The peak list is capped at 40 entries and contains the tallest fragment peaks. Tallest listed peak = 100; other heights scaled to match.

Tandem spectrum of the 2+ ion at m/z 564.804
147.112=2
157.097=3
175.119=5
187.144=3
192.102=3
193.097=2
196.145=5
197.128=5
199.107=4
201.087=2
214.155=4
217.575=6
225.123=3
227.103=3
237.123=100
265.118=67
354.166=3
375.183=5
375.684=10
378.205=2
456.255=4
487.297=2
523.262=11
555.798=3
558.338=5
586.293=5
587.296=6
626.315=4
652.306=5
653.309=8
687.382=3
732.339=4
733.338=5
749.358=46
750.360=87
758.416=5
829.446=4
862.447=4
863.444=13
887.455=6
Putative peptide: QLEAEAQALR
Probability: 0.90
Modified residues: none; Protein: Pre-B-cell leukemia transcription factor-interacting protein 1 (PBXIP1, A6QLY7); Organism: Bos taurus; Observed mass: 1127.593 Da; Stretches of unproven order: Q1-L2, Q7-L9
Matched peaks: 175.119 y1+ | 214.155 a2+ | 225.123 b2-NH3+ | 354.166 b3-NH3+ | 487.297 y4+ | 555.798 precursor-H2O++ | 558.338 y5+ | 687.382 y6+ | 758.416 y7+ | 887.455 y8+

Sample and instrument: Biological source: Bos taurus. Digested with trypsin. Instrument used: Q Exactive HF. Fragmentation used: HCD.